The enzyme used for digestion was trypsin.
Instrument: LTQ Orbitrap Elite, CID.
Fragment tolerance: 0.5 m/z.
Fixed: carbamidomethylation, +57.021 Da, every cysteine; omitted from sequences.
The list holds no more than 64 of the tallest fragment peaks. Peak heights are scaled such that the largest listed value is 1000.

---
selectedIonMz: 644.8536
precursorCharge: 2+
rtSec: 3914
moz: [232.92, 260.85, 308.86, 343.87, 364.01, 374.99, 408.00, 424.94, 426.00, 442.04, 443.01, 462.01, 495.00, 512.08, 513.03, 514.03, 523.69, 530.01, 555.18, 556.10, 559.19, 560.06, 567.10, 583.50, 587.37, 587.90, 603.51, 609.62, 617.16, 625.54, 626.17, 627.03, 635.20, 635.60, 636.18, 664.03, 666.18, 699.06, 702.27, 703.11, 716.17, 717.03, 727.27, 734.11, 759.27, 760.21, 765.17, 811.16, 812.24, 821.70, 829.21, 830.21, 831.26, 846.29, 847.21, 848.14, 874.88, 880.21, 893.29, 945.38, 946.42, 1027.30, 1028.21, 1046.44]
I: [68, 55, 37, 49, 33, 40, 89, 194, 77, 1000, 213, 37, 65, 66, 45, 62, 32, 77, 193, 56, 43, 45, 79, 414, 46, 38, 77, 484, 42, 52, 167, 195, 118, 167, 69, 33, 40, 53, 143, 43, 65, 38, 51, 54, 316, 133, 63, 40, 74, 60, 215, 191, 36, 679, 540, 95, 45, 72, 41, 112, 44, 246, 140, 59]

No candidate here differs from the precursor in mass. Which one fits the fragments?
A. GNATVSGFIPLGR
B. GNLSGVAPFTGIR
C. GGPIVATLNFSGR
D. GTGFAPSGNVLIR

A

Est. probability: 99%
Matched peaks: 424.94: b5-H2O or y4-NH3; 442.04: y4; 443.01: b5; 512.08: b6-H2O; 523.69: y10^2+; 530.01: b6; 555.18: y5; 556.10: y5 isotope; 635.60: parent-H2O^2+; 702.27: y6; 703.11: y6 isotope; 716.17: b8-H2O; 717.03: b8-H2O isotope; 734.11: b8; 759.27: y7; 760.21: y7 isotope; 829.21: b9-H2O; 846.29: y8; 945.38: y9; 946.42: y9 isotope; 1046.44: y10